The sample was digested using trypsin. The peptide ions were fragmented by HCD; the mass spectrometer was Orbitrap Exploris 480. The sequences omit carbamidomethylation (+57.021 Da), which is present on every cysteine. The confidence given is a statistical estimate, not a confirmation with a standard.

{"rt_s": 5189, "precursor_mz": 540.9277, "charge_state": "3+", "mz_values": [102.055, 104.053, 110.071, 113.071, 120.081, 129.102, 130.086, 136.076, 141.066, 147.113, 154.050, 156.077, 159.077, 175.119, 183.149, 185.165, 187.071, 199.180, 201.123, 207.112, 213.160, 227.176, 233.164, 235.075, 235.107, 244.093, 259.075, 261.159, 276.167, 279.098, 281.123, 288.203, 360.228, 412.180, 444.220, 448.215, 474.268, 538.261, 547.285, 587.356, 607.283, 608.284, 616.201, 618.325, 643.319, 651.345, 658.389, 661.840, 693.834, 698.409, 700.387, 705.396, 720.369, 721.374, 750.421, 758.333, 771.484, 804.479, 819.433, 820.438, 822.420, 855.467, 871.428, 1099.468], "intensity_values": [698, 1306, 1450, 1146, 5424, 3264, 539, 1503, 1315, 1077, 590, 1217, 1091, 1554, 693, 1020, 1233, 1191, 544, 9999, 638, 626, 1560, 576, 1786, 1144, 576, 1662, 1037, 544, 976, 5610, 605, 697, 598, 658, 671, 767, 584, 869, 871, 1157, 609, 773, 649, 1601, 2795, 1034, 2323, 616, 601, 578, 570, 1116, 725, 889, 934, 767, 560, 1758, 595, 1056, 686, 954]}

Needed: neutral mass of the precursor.
In daltons, 1619.761, from (m/z − 1.00728) × 3.

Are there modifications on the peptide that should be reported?
Yes, it bears oxidation on M5.

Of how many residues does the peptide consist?
It has 14 residues.

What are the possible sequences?
1. SFTDM[+15.9949]DHIAIADLR, probability 0.99

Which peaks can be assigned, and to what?
104.053: M immonium, 110.071: H immonium, 120.081: F immonium, 159.077: internal-AD-CO, 175.119: y1, 187.071: internal-AD, 207.112: a2, 235.107: b2, 288.203: y2, 474.268: y4, 587.356: y5, 643.319: y11++, 658.389: y6, 661.840: y12-CH4SO++, 693.834: y12++, 771.484: y7

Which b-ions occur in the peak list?
b2.